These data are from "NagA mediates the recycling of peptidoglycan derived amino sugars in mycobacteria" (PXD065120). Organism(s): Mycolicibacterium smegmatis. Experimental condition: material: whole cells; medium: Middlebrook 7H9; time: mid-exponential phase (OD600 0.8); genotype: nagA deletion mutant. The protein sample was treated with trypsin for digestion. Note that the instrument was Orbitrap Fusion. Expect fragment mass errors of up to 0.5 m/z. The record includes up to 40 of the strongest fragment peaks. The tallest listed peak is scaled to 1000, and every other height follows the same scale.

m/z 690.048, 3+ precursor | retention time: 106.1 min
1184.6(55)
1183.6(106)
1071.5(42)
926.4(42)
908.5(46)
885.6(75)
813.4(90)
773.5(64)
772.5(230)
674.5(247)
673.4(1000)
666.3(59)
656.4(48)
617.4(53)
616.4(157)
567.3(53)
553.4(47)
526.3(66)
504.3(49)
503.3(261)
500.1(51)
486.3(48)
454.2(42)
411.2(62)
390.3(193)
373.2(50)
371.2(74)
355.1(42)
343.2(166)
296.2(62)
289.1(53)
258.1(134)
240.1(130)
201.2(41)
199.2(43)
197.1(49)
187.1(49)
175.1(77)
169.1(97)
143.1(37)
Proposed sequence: ISGLPVVDDTGELVGIITNR (prob. 99%)
PTMs: none
Calculated mass: 2067.1212 Da
From protein: Inosine-5'-monophosphate dehydrogenase (guaB, I7G4D6)
Stretches of unproven order: I1-S2, P5-V6, D8-T10, G11-E12
Explained peaks:
y1	175.1
y2	289.1
y3	390.3
y4	503.3
y5	616.4
y6	673.4
y7	772.5
y8	885.6
y10	1071.5
b2	201.2
b3	258.1
b4	371.2
b6	567.3
b7	666.3
b12	1183.6
y3-NH3	373.2
y4-NH3	486.3
y6-NH3	656.4
b3-H2O	240.1
a4	343.2
y4 isotope	504.3
y5 isotope	617.4
y6 isotope	674.5
y7 isotope	773.5
b12 isotope	1184.6